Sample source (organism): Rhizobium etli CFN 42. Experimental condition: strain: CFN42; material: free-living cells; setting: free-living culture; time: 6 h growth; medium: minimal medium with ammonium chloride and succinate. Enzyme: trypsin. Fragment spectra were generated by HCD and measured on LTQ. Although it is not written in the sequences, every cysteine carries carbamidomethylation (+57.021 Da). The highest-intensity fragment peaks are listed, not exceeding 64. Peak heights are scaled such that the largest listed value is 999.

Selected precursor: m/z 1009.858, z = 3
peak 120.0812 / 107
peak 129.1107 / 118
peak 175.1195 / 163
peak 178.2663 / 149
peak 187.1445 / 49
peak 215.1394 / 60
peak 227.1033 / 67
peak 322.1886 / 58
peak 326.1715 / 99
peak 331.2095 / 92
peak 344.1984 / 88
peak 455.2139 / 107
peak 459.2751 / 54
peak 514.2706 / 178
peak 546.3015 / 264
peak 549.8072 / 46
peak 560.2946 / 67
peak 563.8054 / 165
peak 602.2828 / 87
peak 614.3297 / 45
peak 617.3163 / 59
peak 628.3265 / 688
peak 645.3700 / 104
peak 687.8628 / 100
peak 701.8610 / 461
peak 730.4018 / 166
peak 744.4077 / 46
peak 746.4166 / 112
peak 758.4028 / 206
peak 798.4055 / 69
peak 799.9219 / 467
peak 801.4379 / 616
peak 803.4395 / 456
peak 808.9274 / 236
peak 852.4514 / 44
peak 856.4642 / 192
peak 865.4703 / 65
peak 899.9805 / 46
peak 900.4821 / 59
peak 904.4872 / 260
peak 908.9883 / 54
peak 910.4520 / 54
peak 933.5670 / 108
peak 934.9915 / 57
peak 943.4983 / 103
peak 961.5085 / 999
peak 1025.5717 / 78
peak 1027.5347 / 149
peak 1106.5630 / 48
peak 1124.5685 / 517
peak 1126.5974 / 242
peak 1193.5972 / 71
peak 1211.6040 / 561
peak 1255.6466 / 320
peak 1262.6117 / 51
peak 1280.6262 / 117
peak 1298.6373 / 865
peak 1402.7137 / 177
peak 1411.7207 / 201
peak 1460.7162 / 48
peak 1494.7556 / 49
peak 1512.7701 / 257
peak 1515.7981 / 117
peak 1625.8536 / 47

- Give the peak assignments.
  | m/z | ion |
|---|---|
| 961.5085 | y10 |
| 1298.6373 | y13 |
| 628.3265 | b12(2+) |
| 801.4379 | b8 |
| 1211.6040 | y12 |
| 1124.5685 | y11 |
| 799.9219 | b15-18(2+) |
| 701.8610 | b13(2+) |
| 803.4395 | y8 |
| 1255.6466 | b12 |
| 546.3015 | y5 |
| 904.4872 | y9 |
| 1512.7701 | y15 |
| 1126.5974 | b11 |
| 808.9274 | b15(2+) |
| 758.4028 | b14(2+) |
| 1411.7207 | y14 |
| 856.4642 | b16-18(2+) |
| 514.2706 | b10(2+) |
| 1402.7137 | b13 |
| 730.4018 | b7 |
| 563.8054 | b11(2+) |
| 175.1195 | y1 |
| 1027.5347 | b10 |
| 1515.7981 | b14 |
| 1280.6262 | y13-18 |
| 746.4166 | y7 |
| 455.2139 | int(PEVE) |
| 120.0812 | imm. F |
| 645.3700 | y6 |
| 943.4983 | y10-18 |
| 326.1715 | int(PEV) |
| 331.2095 | y3 |
| 602.2828 | int(PEVEF) |
| 1193.5972 | y12-18 |
| 227.1033 | int(PE) |
| 560.2946 | b5 |
| 865.4703 | b16(2+) |
| 215.1394 | int(IT) |
| 900.4821 | b17-18(2+)+i |
| 617.3163 | b6 |
| 322.1886 | b3 |
| 908.9883 | b17(2+) |
| 187.1445 | int(IT-28) |
| 1494.7556 | y15-18 |
| 1106.5630 | y11-18 |
| 1625.8536 | y16 |
| 899.9805 | b17-18(2+) |

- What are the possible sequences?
  ALHHTGLAPEVEFITLSSYGTGTVSQGVR [very high, 99%]

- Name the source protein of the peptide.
  Hypoxanthine phosphoribosyltransferase (hpt, Q2K3N8), residues 56 to 84.

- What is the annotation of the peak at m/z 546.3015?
  The peak at m/z 546.3015 comes from y5, that is, the last 5 residues (SQGVR), charge 1+.

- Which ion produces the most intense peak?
  Assignment for m/z 961.5085: y10, i.e. the last 10 residues (GTGTVSQGVR), charge 1+.